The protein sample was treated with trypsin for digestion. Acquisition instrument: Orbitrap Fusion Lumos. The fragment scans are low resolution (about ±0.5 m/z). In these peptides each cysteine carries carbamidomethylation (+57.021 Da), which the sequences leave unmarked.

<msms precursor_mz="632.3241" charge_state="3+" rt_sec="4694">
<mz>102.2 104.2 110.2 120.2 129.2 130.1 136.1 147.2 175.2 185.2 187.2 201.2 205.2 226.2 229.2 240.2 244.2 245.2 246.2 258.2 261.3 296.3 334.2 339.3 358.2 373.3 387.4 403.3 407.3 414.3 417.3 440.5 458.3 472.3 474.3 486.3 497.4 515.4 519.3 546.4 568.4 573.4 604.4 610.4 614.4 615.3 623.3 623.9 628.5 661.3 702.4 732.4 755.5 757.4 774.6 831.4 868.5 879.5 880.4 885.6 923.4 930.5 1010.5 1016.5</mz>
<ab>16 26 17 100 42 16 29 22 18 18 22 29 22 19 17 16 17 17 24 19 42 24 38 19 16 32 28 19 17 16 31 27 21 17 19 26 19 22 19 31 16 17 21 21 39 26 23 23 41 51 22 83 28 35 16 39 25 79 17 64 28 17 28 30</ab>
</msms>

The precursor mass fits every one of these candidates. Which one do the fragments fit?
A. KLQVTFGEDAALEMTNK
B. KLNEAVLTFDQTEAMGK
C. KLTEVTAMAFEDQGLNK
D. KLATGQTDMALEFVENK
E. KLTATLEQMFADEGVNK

Best fit: E
b and y ions matched: 6 for A, 5 for B, 6 for C, 4 for D and 16 for E.

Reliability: very strong
Identified fragments: 147.2 = y1 +K, 261.3 = y2 +N, 417.3 = y4 +GV, 546.4 = y5 +E, 661.3 = y6 +D, 732.4 = y7 +A, 879.5 = y8 +F, 440.5 = y8++, 1010.5 = y9 +M, 414.3 = b4, 515.4 = b5 +T, 258.2 = b5++, 628.5 = b6 +L, 757.4 = b7 +E, 885.6 = b8 +Q, 1016.5 = b9 +M, 129.2 = y1-H2O, 244.2 = y2-NH3, 610.4 = b6-H2O, 573.4 = b10-H2O++, 104.2 = Imm-M, 120.2 = Imm-F, 880.4 = y8 isotope